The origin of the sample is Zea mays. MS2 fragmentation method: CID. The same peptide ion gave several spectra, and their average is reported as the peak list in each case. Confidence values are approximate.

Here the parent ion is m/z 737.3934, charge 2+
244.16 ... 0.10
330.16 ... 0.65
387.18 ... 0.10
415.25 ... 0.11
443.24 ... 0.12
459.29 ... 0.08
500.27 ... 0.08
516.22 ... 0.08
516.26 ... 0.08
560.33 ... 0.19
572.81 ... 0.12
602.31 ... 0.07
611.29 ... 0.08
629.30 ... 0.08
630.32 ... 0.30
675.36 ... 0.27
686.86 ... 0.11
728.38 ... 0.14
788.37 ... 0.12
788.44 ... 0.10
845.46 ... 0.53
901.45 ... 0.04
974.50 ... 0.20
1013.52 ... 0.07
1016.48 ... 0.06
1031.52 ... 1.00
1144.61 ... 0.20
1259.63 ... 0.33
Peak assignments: 244.16 (y2); 459.29 (y4); 560.33 (y5); 675.36 (y6); 788.44 (y7); 845.46 (y8); 974.50 (y9); 1031.52 (y10); 516.26 (y10++); 1144.61 (y11); 572.81 (y11++); 1259.63 (y12); 630.32 (y12++); 686.86 (y13++); 330.16 (b3); 443.24 (b4); 500.27 (b5); 629.30 (b6); 1013.52 (y10-H2O); 611.29 (b6-H2O); 415.25 (a4); 728.38 (prec-H2O++); 387.18 (internal GLDT)
Possible peptides: {"TLDIGEGLDTSKPK": "very high, 99%"}
Chemical formula: C63H108N16O24
Theoretical neutral mass: 1472.7722 Da
Intensity explained: 93%
Bonds covered: 11 of 13
Residues the ladder does not order: S11-K12, P13-K14